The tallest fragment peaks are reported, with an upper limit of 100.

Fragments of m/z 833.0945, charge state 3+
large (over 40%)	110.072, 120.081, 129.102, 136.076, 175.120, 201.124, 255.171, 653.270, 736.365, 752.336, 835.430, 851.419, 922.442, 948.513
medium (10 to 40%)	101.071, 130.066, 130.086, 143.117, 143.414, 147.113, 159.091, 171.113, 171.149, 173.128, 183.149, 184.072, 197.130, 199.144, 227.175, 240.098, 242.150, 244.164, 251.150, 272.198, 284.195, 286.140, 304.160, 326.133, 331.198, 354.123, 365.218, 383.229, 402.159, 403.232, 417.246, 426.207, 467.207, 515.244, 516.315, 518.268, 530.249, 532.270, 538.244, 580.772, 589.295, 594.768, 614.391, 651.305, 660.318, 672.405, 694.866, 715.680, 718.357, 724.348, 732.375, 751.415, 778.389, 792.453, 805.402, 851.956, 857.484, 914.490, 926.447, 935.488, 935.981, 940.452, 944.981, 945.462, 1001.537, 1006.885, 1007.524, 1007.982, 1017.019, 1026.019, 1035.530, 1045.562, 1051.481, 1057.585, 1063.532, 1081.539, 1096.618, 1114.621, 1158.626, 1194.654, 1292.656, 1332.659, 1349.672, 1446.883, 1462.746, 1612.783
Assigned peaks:
175.120 y1
403.232 y3
532.270 y4
589.295 y5
736.365 y6
835.430 y7
948.513 y8
1063.532 y9
1292.656 y11
1349.672 y12
1462.746 y13
354.123 b3
467.207 b4
538.244 b5
653.270 b6
752.336 b7
851.419 b8
426.207 b8(2+)
922.442 b9
1035.530 b10
518.268 b10(2+)
515.244 y4-17
718.357 y6-18
1332.659 y12-17
914.490 y17-17(2+)
1007.524 y19-17(2+)
326.133 a3
724.348 a7
143.117 VA-28 internal
171.113 VA internal
171.149 VV-28 internal
199.144 VV internal
227.175 II internal
284.195 VAI internal
286.140 ADV internal
402.159 GTQD internal
417.246 IVFG internal
101.071 immonium Q
110.072 immonium H
120.081 immonium F
Top candidate: [Formyl]-GHMLADVVAIIGTQDIVFGEIDR (probable, 85%)
Mods: formylation on the N-terminus
Theoretical neutral mass: 2496.2683 Da
Precursor mass error: -2.6 ppm
Matched intensity: 52%
Cleavages seen: 18 of 22
Observed mass: 2496.262 Da
Order taken from the database: G1-M3, T13-Q14, I21-D22

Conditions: The sample material stems from Mus musculus. Sample conditions: genotype: wild type; material: heart; extract: integral membrane fraction (carbonate-extracted); time: adult. The proteins underwent trypsin digestion.